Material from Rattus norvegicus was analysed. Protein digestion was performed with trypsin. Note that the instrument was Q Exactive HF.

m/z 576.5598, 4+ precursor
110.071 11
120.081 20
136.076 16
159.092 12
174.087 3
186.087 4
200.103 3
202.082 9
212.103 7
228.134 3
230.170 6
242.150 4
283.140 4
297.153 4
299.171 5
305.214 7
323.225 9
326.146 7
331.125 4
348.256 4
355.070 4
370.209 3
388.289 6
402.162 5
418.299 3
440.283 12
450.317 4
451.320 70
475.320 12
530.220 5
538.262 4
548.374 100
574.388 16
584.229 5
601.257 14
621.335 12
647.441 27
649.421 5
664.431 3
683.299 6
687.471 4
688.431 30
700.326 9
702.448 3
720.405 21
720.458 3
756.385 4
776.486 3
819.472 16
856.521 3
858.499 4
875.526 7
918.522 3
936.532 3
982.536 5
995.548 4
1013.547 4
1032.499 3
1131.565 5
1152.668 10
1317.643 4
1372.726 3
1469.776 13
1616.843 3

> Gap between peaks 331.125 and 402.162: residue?
gap=71.037; residue=alanine (A); residue mass=71.037

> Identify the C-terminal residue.
K (lysine).

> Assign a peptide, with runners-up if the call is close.
NSEAQAVIQGALNASEATPK[TMTpro] [very strong, 99%]

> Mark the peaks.
* 451.320 = y_1 +K[TMTpro]
* 548.374 = y_2 +P
* 649.421 = y_3 +T
* 720.458 = y_4 +A
* 936.532 = y_6 +SE
* 202.082 = b_2 +NS
* 331.125 = b_3 +E
* 402.162 = b_4 +A
* 530.220 = b_5 +Q
* 601.257 = b_6 +A
* 700.326 = b_7 +V
* 702.448 = y_4-H2O
* 918.522 = y_6-H2O
* 584.229 = b_6-NH3
* 683.299 = b_7-NH3
* 174.087 = a_2
* 242.150 = internal GAL
* 299.171 = internal QAV
* 370.209 = internal AQAV
* 305.214 = cleaved tag